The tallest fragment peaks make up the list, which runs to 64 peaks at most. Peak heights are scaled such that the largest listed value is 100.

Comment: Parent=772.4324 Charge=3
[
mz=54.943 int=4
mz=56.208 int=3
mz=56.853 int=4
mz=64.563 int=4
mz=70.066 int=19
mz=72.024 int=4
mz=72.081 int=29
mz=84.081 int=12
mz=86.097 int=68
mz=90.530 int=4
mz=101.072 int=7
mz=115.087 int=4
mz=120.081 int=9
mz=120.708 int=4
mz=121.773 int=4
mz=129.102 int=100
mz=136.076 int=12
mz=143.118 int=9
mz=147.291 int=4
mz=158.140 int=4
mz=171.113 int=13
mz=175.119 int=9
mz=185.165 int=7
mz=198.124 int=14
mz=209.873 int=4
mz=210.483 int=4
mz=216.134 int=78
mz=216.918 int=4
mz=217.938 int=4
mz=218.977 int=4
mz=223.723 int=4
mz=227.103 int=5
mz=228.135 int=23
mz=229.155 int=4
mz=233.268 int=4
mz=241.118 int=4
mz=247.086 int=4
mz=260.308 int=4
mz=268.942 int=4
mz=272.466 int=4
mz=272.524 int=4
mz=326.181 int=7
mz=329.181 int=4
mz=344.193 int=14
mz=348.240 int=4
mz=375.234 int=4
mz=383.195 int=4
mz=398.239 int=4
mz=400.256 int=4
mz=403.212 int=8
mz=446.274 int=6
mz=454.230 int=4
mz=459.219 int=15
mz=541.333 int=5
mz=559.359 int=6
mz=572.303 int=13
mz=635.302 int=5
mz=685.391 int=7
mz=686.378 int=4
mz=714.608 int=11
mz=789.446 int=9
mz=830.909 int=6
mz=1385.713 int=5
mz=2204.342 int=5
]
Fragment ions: 175.119 = y1 +R | 375.234 = y3 +SL | 446.274 = y4 +A | 559.359 = y5 +L | 789.446 = y7 +TE | 216.134 = b2 +SK | 344.193 = b3 +Q | 459.219 = b4 +D | 572.303 = b5 +L | 685.391 = b6 +L | 198.124 = b2-H2O | 326.181 = b3-H2O | 84.081 = immonium K-NH3 | 86.097 = immonium L/I | 101.072 = immonium Q
Call: SKQDLLEQLTELKTELASLR (prob. 99%)
Elemental formula: C100H175N27O35 | Precursor mass error: +0.4 ppm | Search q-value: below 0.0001 | Source protein: Large subunit ribosomal protein L29 (CNAG_00771, J9VF13) | Order taken from the database: S1-K2, E7-K13, T14-E15, S18-L19

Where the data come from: Sampled organism(s): Cryptococcus neoformans VNI. The sample: strain: clinical isolate 2807 (VNI); material: cytoplasmic protein extract of yeast cells; medium: minimal medium. Enzymatic digestion was performed using trypsin. Acquisition was done on Q Exactive HF.